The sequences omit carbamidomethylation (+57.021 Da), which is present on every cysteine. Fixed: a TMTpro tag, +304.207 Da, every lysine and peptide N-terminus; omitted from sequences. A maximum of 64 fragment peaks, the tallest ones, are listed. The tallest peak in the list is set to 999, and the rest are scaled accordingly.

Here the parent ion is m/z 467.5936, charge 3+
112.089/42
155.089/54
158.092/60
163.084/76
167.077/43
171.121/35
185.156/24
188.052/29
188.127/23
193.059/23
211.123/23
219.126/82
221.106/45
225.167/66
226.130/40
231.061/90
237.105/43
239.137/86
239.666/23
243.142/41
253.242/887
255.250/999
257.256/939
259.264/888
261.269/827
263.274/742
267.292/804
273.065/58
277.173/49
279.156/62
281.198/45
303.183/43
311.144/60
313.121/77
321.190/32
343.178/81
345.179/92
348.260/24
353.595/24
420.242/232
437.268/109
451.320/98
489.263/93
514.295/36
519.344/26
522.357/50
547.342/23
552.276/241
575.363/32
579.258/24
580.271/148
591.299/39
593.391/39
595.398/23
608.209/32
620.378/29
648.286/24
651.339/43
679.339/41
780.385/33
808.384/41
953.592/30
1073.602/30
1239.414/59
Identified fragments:
420.242 b1
451.320 y1
522.357 y2
552.276 a2
580.271 b2
593.391 y3
651.339 a3
679.339 b3
780.385 a4
808.384 b4
ID: DCVEAAK, strong
PTMs: only the fixed ones
Formula: C47[13C]14H103N11[15N]4O19S
Theoretical neutral mass: 1399.7626 Da
Precursor error: -2.6 ppm
Share of listed intensity explained: 10%
Bond coverage: 6 of 6
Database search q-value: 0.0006
From protein: Vigilin (Hdlbp, G3H4V0)
Residues: 854-860
Organism: Cricetulus griseus
Neutral mass: 1399.759 Da

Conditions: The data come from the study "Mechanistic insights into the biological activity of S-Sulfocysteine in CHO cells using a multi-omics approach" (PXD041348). The material is from Cricetulus griseus. Conditions of this sample: run type: fraction series; strain: CHO-K1 GS; material: cells; extract: tryptic peptides, high pH reversed-phase fraction; fraction: fraction 1. The peptides come from proteins digested with trypsin. Measured on timsTOF Pro.